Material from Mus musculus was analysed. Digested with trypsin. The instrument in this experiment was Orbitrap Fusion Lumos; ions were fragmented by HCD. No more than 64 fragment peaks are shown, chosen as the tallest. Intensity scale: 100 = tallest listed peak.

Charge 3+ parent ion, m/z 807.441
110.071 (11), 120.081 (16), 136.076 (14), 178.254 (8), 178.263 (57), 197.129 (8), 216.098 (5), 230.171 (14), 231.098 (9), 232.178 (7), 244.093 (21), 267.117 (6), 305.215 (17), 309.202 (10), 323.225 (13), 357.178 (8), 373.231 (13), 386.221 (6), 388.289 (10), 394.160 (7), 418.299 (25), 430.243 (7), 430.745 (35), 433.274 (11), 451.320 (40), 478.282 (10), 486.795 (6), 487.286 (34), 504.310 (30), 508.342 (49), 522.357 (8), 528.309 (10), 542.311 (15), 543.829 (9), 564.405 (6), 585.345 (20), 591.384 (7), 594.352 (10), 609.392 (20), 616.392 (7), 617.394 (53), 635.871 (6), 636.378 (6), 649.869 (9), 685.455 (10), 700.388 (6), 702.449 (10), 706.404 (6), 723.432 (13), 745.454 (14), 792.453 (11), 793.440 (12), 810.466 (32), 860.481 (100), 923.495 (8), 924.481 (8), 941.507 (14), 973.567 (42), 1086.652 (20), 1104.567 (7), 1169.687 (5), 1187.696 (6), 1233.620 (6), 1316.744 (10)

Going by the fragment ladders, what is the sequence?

The precursor at m/z 807.441 with charge 3+ has a neutral mass of 2419.301 Da.

With water plus a proton (19.018) as the starting point, the y ladder from the C-terminus reads:
y1 451.320: +432.302 = K(+304.21)
y2 508.342: +57.022 = G
y3 609.392: +101.050 = T
y4 723.432: +114.040 = N
y5 810.466: +87.034 = S
y6 941.507: +131.041 = M
y7 1104.567: +163.060 = Y
y8 1233.620: +129.053 = E
From the last y ion up to MH+: 1186.69 = residues not identified by this step

b ladder as read from the N-terminus, with a proton (1.007) as the base:
b1 433.274: +432.267 = Q with the terminal +304.21
b2 504.310: +71.036 = A
b3 617.394: +113.084 = L/I
b4 745.454: +128.060 = Q
b5 860.481: +115.027 = D
b6 973.567: +113.086 = L/I
b7 1086.652: +113.085 = L/I
b8 1187.696: +101.044 = T
b9 1316.744: +129.048 = E

The peptide matched here is (+304.21)-QALQDLLTEYMSNTGK(+304.21); its mass is calculated as 2419.291 Da. The steps do not tell L from I, so the letters chosen there are not shown by the ladders.

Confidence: 0.99
Annotated peaks:
451.320	y1
508.342	y2
609.392	y3
723.432	y4
810.466	y5
941.507	y6
1104.567	y7
1233.620	y8
433.274	b1
504.310	b2
617.394	b3
745.454	b4
860.481	b5
973.567	b6
1086.652	b7
1187.696	b8
1316.744	b9
591.384	y3-18
706.404	y4-17
792.453	y5-18
793.440	y5-17
923.495	y6-18
924.481	y6-17
487.286	b2-17
1169.687	b8-18
216.098	int(NT)
231.098	int(TE)
244.093	int(QD)
357.178	int(LQD)
394.160	int(TEY)
136.076	imm Y
305.215	whole tag